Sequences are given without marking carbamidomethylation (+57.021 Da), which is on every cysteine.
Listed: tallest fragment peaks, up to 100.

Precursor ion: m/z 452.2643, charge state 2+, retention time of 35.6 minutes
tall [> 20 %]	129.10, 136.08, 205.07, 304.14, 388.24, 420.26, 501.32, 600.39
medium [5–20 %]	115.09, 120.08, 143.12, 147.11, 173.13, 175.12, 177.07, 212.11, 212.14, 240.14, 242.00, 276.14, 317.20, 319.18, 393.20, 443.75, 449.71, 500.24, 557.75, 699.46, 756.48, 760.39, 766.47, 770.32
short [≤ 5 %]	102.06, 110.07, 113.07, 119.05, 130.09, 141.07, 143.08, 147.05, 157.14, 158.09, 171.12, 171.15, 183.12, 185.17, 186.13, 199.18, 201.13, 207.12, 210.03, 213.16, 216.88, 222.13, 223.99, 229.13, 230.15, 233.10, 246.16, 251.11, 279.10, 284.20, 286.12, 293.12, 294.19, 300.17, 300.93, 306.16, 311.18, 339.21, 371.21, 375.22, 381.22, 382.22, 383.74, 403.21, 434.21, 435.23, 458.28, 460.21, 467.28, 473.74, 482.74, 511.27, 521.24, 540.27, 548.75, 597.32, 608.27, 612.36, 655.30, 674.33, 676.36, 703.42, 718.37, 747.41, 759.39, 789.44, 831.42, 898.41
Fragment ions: 115.09 (int(AA-28)), 141.07 (b2-64), 143.08 (int(AA)), 158.09 (y1-17), 175.12 (y1), 177.07 (a2), 185.17 (int(VL-28)), 205.07 (b2), 213.16 (int(VL)), 229.13 (y2-17), 240.14 (b3-64), 246.16 (y2), 276.14 (a3), 284.20 (int(VLA)), 286.12 (b3-18), 300.17 (y3-17), 304.14 (b3), 317.20 (y3), 339.21 (b4-64), 371.21 (y4-17), 388.24 (y4), 403.21 (b4), 420.26 (precursor-64(2+)), 443.75 (precursor-17(2+)), 501.32 (y5), 600.39 (y6), 699.46 (y7), 756.48 (y8)
Candidates:
1. M(+15.99)GVVLAAAR (confidence 0.99)
Modifications: oxidation on M1
Chemical formula: C38H70N12O11S
Share of listed intensity explained: 57%
Bond coverage: 8 of 8
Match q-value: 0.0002
Neutral mass: 902.514 Da
Order taken from the database: none

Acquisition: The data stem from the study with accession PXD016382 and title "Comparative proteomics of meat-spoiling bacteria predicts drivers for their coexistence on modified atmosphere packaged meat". Conditions of this sample: material: bacterial cells; medium: meat simulation medium; time: exponential growth phase. enzyme=trypsin. Mass spectrometer Q Exactive HF-X, fragmentation HCD.